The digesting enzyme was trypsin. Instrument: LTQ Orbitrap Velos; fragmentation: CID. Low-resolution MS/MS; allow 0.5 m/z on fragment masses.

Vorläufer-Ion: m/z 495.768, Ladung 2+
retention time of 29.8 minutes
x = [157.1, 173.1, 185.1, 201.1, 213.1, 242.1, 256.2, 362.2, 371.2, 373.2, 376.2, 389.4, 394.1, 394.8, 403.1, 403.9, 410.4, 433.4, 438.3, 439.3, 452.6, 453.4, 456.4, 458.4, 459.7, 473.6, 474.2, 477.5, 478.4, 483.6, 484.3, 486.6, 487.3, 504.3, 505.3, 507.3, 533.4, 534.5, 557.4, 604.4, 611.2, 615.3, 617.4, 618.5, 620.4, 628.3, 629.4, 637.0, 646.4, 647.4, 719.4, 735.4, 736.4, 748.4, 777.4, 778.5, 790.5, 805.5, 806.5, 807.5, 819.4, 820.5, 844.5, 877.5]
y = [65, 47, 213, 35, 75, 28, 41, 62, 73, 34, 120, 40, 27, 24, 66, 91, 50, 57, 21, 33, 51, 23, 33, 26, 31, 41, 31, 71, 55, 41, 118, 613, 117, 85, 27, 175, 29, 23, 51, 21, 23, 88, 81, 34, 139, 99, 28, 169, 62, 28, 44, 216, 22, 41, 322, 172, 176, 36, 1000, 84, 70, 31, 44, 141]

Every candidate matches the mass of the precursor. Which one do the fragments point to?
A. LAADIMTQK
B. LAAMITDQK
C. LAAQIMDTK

A, which is LAADIMTQK. Matches (b and y ions) = 14 for A, 9 for B and 9 for C.

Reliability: 99%
Assigned peaks: 376.2 (y3); 507.3 (y4); 620.4 (y5); 735.4 (y6); 806.5 (y7); 403.9 (y7^2); 877.5 (y8); 439.3 (y8^2); 185.1 (b2); 256.2 (b3); 371.2 (b4); 484.3 (b5); 615.3 (b6); 844.5 (b8); 157.1 (a2); 486.6 (parent-18^2); 736.4 (y6 M+1); 807.5 (y7 M+1)